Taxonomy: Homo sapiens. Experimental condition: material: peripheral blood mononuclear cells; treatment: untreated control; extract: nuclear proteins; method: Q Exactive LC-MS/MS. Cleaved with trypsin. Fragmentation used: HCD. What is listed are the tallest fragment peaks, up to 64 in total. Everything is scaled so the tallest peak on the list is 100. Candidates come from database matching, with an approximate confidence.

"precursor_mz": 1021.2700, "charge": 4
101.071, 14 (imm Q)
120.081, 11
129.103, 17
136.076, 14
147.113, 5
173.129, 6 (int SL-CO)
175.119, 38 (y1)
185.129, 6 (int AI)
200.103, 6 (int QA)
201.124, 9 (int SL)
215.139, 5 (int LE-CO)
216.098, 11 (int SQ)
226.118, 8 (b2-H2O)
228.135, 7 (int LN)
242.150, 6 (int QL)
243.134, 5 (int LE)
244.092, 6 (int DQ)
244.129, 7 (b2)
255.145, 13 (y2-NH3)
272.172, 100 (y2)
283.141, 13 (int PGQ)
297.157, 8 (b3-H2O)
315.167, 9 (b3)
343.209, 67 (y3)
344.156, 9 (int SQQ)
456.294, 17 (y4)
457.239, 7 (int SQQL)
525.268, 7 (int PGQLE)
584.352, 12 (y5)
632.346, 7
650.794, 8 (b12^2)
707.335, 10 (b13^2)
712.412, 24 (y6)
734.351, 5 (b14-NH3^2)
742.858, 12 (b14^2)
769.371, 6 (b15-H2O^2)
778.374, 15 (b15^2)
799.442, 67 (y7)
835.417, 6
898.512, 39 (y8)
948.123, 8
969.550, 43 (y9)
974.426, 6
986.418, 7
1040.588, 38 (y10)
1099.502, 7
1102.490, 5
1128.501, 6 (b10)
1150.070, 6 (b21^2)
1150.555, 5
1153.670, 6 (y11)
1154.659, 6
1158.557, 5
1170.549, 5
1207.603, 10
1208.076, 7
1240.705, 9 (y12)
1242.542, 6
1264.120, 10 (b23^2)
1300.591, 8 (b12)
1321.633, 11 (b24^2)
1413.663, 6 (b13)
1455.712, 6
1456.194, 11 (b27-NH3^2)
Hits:
#1 DKAPGQLEC[Carbamidomethyl]ETAIAALNSC[Carbamidomethyl]LRDLDQASLAAVSQQLAPR as its M+1 isotope | probable, 90%
PTMs: carbamidomethylation on C9 and carbamidomethylation on C19
Calculated mass: 4080.0368 Da
Matched intensity: 84%
Bond coverage: 22 of 37
Species: Homo sapiens
Observed mass: 4081.051 Da (M+1 peak)
Order not shown by the fragments: D1-K2, P4-E10, T11-A12, L16-R21, D22-L23, Q25-A26